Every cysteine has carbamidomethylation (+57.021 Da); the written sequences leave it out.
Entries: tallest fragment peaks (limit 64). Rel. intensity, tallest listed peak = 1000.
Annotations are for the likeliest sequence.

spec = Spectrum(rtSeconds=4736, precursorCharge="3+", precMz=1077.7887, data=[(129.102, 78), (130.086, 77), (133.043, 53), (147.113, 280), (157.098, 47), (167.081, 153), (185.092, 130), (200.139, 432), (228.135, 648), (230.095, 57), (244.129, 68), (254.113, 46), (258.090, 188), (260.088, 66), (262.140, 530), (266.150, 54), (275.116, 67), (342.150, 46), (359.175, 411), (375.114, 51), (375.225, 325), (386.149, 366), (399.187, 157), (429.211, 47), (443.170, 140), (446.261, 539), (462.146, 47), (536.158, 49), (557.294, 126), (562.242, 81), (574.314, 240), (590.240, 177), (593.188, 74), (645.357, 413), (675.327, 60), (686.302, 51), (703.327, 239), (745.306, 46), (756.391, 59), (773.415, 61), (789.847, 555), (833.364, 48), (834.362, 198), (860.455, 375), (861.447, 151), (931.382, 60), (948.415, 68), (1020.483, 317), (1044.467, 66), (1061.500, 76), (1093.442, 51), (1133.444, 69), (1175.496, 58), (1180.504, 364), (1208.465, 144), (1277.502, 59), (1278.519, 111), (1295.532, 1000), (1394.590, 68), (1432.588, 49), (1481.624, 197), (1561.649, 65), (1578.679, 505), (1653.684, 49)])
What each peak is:
y1	147.113
y2	262.140
y3	375.225
y4	446.261
y5	574.314
y6	645.357
y7	773.415
y8	860.455
y9	1020.483
y10	1180.504
y11	1295.532
y12	1394.590
y13	1481.624
y14	1578.679
y14^2	789.847
y15^2	833.364
b2	228.135
b3	359.175
b8	948.415
b9	1061.500
b15	1653.684
y1-18	129.102
y1-17	130.086
y2-18	244.129
y5-17	557.294
y7-17	756.391
y11-18	1277.502
y11-17	1278.519
y14-17	1561.649
b3-17	342.150
b8-17	931.382
b9-17	1044.467
b10-17	1175.496
a2	200.139
int(SP-28)	157.098
int(SP-18)	167.081
int(SP)	185.092
int(PC-28)	230.095
int(PC)	258.090
int(SGD)	260.088
int(SGDD)	375.114
int(PCQ)	386.149
int(PSVD)	399.187
int(PCQG)	443.170
int(CCSQ)	536.158
int(PCQGF)	590.240
int(PCQGFL)	703.327
C(cam) immonium	133.043
Possible peptides:
* NLMPCQGFLMSGDDSPSVDCCSQAQALDK, 0.99
Chemical formula: C130H207N37O49S5
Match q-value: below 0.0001
Protein: Non-specific lipid-transfer protein (LOC101254216, A0A3Q7HQ49)
Organism: Solanum lycopersicum
Stretches of unproven order: N1-L2, P4-F8, M10-D14

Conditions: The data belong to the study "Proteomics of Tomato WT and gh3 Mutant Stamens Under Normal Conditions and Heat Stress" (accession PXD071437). Sample: Solanum lycopersicum. Sample details: strain: Micro-Tom; material: stamens from 10 mm floral buds. Cleaved with trypsin. The spectra were recorded on Q Exactive.